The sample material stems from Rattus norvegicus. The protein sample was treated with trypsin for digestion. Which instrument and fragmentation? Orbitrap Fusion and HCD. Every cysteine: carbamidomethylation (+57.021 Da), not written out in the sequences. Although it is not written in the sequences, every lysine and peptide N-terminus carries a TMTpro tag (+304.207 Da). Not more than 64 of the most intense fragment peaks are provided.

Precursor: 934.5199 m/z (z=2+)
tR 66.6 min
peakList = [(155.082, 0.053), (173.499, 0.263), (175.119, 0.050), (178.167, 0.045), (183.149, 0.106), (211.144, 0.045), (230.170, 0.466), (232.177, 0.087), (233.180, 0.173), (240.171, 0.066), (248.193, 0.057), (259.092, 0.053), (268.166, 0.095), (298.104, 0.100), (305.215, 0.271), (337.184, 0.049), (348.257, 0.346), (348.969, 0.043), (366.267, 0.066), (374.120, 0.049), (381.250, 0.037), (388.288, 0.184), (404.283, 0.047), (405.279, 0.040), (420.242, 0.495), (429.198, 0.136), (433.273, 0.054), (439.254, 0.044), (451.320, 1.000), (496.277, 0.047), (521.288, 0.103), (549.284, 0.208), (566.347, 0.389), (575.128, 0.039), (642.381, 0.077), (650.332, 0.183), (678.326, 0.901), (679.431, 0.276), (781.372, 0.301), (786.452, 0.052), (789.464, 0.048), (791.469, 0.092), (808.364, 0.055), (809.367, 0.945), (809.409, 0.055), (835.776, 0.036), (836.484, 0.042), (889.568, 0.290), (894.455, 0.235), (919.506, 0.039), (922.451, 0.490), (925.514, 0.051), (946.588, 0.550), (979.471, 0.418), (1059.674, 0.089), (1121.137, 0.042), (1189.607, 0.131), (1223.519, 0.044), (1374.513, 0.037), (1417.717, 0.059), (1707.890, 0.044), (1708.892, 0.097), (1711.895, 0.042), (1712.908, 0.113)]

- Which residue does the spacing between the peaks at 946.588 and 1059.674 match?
  The observed gap, 113.086, agrees with the residue mass of leucine or isoleucine (L/I), 113.084.

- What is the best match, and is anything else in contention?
  - DEEMIGPIIDK	99%

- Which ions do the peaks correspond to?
  * 451.320 = y1
* 809.367 = b4
* 678.326 = b3
* 946.588 = y6
* 420.242 = b1
* 922.451 = b5
* 979.471 = b6
* 566.347 = y2
* 781.372 = a4
* 889.568 = y5
* 679.431 = y3
* 305.215 = whole tag
* 894.455 = a5
* 549.284 = b2
* 650.332 = a3
* 1189.607 = b8
* 183.149 = int(PI-CO)
* 521.288 = a2
* 268.166 = int(IGP)
* 1059.674 = y7
* 1417.717 = b10
* 259.092 = int(EE)
* 155.082 = int(GP)
* 925.514 = precursor-H2O++
* 211.144 = int(PI)
* 439.254 = int(PIID)
* 381.250 = int(IGPI)

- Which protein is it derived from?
  Obg-like ATPase 1 (Ola1, A0JPJ7), residues 156 to 166.